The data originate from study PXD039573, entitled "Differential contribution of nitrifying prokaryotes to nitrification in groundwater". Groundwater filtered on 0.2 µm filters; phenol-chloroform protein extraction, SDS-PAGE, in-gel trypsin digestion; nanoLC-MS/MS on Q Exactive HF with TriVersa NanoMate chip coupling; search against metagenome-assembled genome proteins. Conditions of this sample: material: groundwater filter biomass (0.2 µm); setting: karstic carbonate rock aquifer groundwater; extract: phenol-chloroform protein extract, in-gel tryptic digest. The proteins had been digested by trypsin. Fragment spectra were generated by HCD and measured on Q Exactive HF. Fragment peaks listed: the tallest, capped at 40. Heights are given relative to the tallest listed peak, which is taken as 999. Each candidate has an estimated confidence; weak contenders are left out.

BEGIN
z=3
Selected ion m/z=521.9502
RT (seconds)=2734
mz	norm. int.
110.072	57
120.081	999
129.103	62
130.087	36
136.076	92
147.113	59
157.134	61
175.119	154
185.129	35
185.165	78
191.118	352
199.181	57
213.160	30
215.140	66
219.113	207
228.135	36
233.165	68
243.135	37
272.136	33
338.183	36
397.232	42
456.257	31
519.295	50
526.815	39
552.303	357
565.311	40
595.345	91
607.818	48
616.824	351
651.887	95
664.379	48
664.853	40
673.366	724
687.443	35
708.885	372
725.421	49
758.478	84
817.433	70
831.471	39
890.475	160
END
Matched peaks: 175.119 y1; 565.311 y4; 664.379 y5; 890.475 y7; 552.303 y9++; 616.824 y10++; 673.366 y11++; 708.885 y12++; 219.113 b2; 272.136 y2-NH3; 607.818 y10-H2O++; 664.853 y11-NH3++; 191.118 a2; 157.134 int AL-CO; 185.129 int AL; 215.140 int LE-CO; 228.135 int IN; 243.135 int LE; 456.257 int LEGR; 120.081 imm(F); 136.076 imm(Y)
Potential peptides:
1. FALEGRPEVYINR, almost certain
Modifications: none
Monoisotopic mass: 1562.8205 Da
Bonds covered: 8 of 12
Neutral mass: 1562.829 Da